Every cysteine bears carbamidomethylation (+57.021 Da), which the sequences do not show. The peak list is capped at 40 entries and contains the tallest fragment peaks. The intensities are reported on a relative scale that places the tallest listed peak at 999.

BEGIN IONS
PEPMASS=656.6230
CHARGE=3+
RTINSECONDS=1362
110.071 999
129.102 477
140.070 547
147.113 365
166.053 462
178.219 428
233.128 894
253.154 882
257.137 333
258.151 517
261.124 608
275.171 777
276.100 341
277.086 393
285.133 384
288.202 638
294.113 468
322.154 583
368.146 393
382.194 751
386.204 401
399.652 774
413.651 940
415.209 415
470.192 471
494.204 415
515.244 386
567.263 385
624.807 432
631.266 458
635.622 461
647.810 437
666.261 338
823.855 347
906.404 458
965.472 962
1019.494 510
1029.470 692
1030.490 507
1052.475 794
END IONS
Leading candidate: HFDEHCLPSTIHGDM[Oxidation]R - probable
PTMs: oxidation on M15
Formula: C82H122N26O27S2
Calculated mass: 1966.8414 Da
Observed mass: 1966.847 Da
Peak assignments: 110.071 [immonium H] | 257.137 [a(2)] | 258.151 [y(2)-CH4SO] | 285.133 [b(2)] | 322.154 [y(2)] | 413.651 [b(6)(2+)] | 470.192 [b(7)(2+)] | 494.204 [y(4)] | 515.244 [y(9)(2+)] | 567.263 [y(5)-CH4SO] | 631.266 [y(5)] | 666.261 [b(5)] | 823.855 [b(14)(2+)] | 965.472 [y(9)-CH4SO] | 1029.470 [y(9)] | 1030.490 [y(9) iso1]

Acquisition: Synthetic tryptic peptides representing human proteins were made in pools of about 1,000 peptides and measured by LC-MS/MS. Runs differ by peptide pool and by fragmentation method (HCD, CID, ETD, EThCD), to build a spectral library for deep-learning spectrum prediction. Sample details: run type: standard; material: synthetic tryptic peptide pool. Acquisition: HCD on Orbitrap Fusion ETD. The sample consists of synthetic peptides.